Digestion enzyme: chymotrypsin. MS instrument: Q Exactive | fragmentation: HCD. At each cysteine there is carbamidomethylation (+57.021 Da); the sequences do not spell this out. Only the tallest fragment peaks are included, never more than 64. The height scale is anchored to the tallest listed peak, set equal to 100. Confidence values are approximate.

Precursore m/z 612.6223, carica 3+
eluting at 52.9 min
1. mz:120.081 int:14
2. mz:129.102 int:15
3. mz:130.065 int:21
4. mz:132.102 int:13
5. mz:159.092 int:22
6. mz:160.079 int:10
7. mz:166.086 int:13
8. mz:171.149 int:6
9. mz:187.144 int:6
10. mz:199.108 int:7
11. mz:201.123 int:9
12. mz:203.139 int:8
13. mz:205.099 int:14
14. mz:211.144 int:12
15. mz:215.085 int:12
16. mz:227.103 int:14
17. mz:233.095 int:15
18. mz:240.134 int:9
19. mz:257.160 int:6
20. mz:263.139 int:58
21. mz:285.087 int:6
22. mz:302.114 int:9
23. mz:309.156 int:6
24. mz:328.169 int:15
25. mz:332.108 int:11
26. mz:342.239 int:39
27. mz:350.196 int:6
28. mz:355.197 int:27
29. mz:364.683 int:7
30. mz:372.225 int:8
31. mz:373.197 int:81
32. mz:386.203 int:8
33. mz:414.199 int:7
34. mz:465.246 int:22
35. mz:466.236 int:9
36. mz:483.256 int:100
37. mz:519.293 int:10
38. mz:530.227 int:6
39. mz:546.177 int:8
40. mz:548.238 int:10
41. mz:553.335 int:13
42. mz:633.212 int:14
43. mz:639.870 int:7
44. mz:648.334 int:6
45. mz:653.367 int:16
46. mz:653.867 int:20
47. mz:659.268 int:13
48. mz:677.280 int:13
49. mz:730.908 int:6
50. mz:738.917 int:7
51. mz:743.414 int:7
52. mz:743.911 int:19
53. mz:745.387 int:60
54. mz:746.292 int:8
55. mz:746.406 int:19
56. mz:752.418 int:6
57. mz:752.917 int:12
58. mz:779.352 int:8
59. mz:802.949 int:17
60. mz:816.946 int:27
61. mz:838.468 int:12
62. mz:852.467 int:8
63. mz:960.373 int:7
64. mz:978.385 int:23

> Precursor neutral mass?
1834.845 Da, which is the difference m/z − 1.00728 multiplied by 3.

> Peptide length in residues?
15 residues in total.

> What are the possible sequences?
* MTISDEWDIPEKQPF - 99%

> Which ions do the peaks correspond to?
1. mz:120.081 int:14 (imm F)
2. mz:129.102 int:15 (none)
3. mz:130.065 int:21 (none)
4. mz:132.102 int:13 (none)
5. mz:159.092 int:22 (imm W)
6. mz:160.079 int:10 (none)
7. mz:166.086 int:13 (y1)
8. mz:171.149 int:6 (none)
9. mz:187.144 int:6 (none)
10. mz:199.108 int:7 (none)
11. mz:201.123 int:9 (none)
12. mz:203.139 int:8 (none)
13. mz:205.099 int:14 (a2)
14. mz:211.144 int:12 (none)
15. mz:215.085 int:12 (b2-18)
16. mz:227.103 int:14 (none)
17. mz:233.095 int:15 (b2)
18. mz:240.134 int:9 (none)
19. mz:257.160 int:6 (none)
20. mz:263.139 int:58 (y2)
21. mz:285.087 int:6 (none)
22. mz:302.114 int:9 (none)
23. mz:309.156 int:6 (none)
24. mz:328.169 int:15 (b3-18)
25. mz:332.108 int:11 (int. SDE)
26. mz:342.239 int:39 (none)
27. mz:350.196 int:6 (none)
28. mz:355.197 int:27 (int. PEK)
29. mz:364.683 int:7 (y6-17(2+))
30. mz:372.225 int:8 (none)
31. mz:373.197 int:81 (y6(2+))
32. mz:386.203 int:8 (int. EKQ)
33. mz:414.199 int:7 (none)
34. mz:465.246 int:22 (none)
35. mz:466.236 int:9 (none)
36. mz:483.256 int:100 (int. PEKQ)
37. mz:519.293 int:10 (y4)
38. mz:530.227 int:6 (b5-18)
39. mz:546.177 int:8 (none)
40. mz:548.238 int:10 (b5)
41. mz:553.335 int:13 (none)
42. mz:633.212 int:14 (none)
43. mz:639.870 int:7 (none)
44. mz:648.334 int:6 (y5)
45. mz:653.367 int:16 (none)
46. mz:653.867 int:20 (none)
47. mz:659.268 int:13 (b6-18)
48. mz:677.280 int:13 (b6)
49. mz:730.908 int:6 (none)
50. mz:738.917 int:7 (none)
51. mz:743.414 int:7 (none)
52. mz:743.911 int:19 (none)
53. mz:745.387 int:60 (y6)
54. mz:746.292 int:8 (none)
55. mz:746.406 int:19 (none)
56. mz:752.418 int:6 (none)
57. mz:752.917 int:12 (none)
58. mz:779.352 int:8 (none)
59. mz:802.949 int:17 (none)
60. mz:816.946 int:27 (none)
61. mz:838.468 int:12 (none)
62. mz:852.467 int:8 (none)
63. mz:960.373 int:7 (b8-18)
64. mz:978.385 int:23 (b8)